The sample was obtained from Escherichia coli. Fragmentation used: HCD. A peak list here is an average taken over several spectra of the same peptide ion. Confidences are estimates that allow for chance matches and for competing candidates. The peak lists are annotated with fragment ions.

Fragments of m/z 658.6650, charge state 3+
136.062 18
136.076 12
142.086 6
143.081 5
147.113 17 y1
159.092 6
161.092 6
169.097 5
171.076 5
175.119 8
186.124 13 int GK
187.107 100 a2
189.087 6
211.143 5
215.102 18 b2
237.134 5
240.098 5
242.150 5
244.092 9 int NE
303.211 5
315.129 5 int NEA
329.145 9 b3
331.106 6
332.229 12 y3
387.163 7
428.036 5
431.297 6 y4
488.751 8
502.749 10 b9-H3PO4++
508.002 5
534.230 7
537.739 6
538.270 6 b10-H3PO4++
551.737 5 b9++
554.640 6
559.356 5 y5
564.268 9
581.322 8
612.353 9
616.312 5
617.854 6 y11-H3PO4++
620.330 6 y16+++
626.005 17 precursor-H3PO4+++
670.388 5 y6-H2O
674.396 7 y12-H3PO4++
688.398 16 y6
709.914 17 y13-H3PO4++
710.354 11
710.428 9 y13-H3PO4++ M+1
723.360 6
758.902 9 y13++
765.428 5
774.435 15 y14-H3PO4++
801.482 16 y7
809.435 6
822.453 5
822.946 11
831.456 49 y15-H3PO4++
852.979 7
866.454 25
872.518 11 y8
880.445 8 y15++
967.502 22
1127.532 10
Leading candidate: DVNEAIRS(ph)HAIEQVGKK
Confidence: secure, 99%
Mods: phosphorylation on S8
Cleavages seen: 11 of 16
Protein match: Ketol-acid reductoisomerase (NADP(+)) (ilvC, P05793)